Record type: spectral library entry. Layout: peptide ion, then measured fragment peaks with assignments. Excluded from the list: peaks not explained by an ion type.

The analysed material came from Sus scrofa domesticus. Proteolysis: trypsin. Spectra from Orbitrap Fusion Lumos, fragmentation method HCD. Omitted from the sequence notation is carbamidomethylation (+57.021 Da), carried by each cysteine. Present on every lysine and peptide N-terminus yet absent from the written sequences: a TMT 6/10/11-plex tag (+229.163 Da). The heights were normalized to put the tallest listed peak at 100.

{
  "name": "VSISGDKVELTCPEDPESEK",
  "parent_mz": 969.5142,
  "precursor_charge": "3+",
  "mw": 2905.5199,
  "mz": [230.170, 258.145, 301.243, 329.238, 342.129, 376.276, 416.271, 501.361, 505.317, 529.355, 573.349, 586.377, 592.350, 673.408, 678.395, 687.406, 788.436, 818.446, 933.470, 1486.883],
  "intensity": [100, 3, 12, 12, 8, 17, 10, 3, 4, 4, 5, 3, 7, 6, 2, 8, 14, 23, 4, 3],
  "annotation": ["whole tag", "int. ISG", "a(1)", "b(1)", "int. PED", "y(1)", "b(2)", "a(3)", "y(2)", "b(3)", "b(7)^2", "int. KVE", "y(3)", "b(5)", "b(9)-H2O^2", "b(9)^2", "b(6)", "y(5)", "y(6)", "b(10)"]
}
ID confidence: confident

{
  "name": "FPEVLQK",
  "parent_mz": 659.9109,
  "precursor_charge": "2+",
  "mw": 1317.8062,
  "mz": [120.081, 230.170, 326.171, 349.244, 376.276, 377.239, 439.255, 474.291, 486.324, 487.308, 504.334, 567.314, 575.339, 603.334, 617.419, 674.407, 702.402, 716.486, 815.486, 845.529, 925.555, 942.582, 943.546],
  "intensity": [3, 100, 12, 29, 17, 32, 3, 1, 1, 4, 15, 2, 4, 13, 16, 4, 10, 9, 5, 4, 1, 26, 2],
  "annotation": ["immonium F", "whole tag", "int. PEV", "a(1)", "y(1)", "b(1)", "int. PEVL", "b(2)", "y(2)-H2O", "y(2)-NH3", "y(2)", "int. PEVLQ", "a(3)", "b(3)", "y(3)", "a(4)", "b(4)", "y(4)", "b(5)", "y(5)", "y(6)-NH3", "y(6)", "b(6)"]
}
ID confidence: confident

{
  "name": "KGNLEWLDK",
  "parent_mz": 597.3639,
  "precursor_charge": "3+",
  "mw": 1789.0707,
  "mz": [159.091, 230.170, 294.217, 376.276, 379.750, 436.292, 491.303, 500.813, 587.428, 591.366, 593.853, 604.386, 707.908, 758.493, 772.449, 790.466, 843.582, 871.576, 919.508, 972.624, 1000.619, 1032.587, 1203.655],
  "intensity": [15, 100, 3, 63, 29, 10, 22, 48, 4, 9, 13, 23, 10, 9, 4, 18, 6, 6, 7, 7, 17, 4, 4],
  "annotation": ["immonium W", "whole tag", "b(1)^2", "y(1)", "b(3)^2", "b(4)^2", "y(2)", "b(5)^2", "b(1)", "prec-H2O^3", "b(6)^2", "y(3)", "b(8)^2", "b(3)", "y(4)-H2O", "y(4)", "a(4)", "b(4)", "y(5)", "a(5)", "b(5)", "y(6)", "y(8)"]
}
ID confidence: confident

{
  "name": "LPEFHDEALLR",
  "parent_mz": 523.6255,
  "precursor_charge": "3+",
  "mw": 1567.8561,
  "mz": [110.071, 120.081, 158.092, 175.119, 230.170, 271.176, 288.203, 315.259, 316.114, 343.254, 427.230, 472.324, 484.756, 541.355, 549.276, 569.349, 583.355, 584.796, 601.366, 716.393, 853.451, 1000.524],
  "intensity": [72, 61, 9, 41, 100, 13, 9, 16, 14, 46, 12, 15, 14, 13, 8, 48, 6, 5, 27, 31, 10, 8],
  "annotation": ["immonium H", "immonium F", "y(1)-NH3", "y(1)", "whole tag", "y(2)-NH3", "y(2)", "a(1)", "int. DEA", "b(1)", "y(7)^2", "y(4)", "b(6)^2", "a(3)", "b(7)^2", "b(3)", "y(5)-H2O", "b(8)^2", "y(5)", "y(6)", "y(7)", "y(8)"]
}
ID confidence: confident